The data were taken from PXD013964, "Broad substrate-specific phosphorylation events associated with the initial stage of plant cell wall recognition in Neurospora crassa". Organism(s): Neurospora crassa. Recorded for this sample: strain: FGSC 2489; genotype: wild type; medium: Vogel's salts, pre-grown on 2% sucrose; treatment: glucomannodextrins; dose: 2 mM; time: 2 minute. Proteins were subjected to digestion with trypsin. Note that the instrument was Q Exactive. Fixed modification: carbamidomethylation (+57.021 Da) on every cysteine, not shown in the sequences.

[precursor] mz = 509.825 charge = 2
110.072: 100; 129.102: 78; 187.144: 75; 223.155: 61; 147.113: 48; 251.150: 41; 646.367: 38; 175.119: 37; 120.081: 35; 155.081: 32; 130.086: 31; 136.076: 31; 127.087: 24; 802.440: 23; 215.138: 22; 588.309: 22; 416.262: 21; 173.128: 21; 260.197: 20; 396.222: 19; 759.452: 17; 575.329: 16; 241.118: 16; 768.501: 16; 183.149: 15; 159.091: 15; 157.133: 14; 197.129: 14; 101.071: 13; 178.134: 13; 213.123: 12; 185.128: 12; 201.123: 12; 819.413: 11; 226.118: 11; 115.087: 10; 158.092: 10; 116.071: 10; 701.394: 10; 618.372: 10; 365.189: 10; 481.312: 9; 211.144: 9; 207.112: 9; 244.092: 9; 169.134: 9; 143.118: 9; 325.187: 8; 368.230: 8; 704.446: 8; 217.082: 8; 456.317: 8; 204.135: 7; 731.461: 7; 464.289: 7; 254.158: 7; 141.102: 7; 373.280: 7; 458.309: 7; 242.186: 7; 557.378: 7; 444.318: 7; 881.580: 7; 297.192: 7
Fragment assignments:
147.113,y1+ +K
260.197,y2+ +L
373.280,y3+ +L
444.318,y4+ +A
768.501,y8+
881.580,y9+ +L
251.150,b2+ +HL
365.189,b4+ +GG
575.329,b6+ +PI
646.367,b7+ +A
759.452,b8+ +L
129.102,y1-H2O+
130.086,y1-NH3+
242.186,y2-H2O+
223.155,a2+
618.372,a7+
731.461,a8+
325.187,internal LGGP
110.072,imm(H)
Sequence: HLGGPIALLK (confident)
Modifications: none; Elemental formula: C48H83N13O11; Bond coverage: 7 of 9; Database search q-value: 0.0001; Species: Neurospora crassa; Observed mass: 1017.635 Da; Residues whose order the peaks leave open: P5-I6